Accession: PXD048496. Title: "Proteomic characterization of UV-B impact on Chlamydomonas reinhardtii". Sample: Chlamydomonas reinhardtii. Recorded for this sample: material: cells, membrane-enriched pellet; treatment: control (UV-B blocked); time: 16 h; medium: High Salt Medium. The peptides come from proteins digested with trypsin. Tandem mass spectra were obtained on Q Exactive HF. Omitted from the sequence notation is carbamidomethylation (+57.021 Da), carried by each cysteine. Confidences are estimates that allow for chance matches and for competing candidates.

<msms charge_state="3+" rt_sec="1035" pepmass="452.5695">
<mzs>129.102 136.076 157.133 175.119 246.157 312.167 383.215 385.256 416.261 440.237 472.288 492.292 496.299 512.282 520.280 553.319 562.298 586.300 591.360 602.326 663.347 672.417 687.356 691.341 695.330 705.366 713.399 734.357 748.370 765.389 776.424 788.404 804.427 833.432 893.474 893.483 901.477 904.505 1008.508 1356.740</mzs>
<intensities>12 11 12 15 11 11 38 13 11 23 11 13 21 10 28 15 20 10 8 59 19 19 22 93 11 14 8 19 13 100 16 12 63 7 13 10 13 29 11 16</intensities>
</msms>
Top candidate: AIYDKYGEAGLR
How sure: near certain
Mods: none; Elemental formula: C61H94N16O19; Monoisotopic mass: 1354.6881 Da; Precursor error: -1.1 ppm; Observed mass: 1354.687 Da; Residues whose order the peaks leave open: A1-Y3, G7-E8, A9-L11
Peak identities: 136.076 [immonium Y]; 157.133 [a2]; 175.119 [y1]; 416.261 [y4]; 520.280 [int. IYDK]; 602.326 [y6]; 765.389 [y7]; 893.483 [y8]; 1008.508 [y9]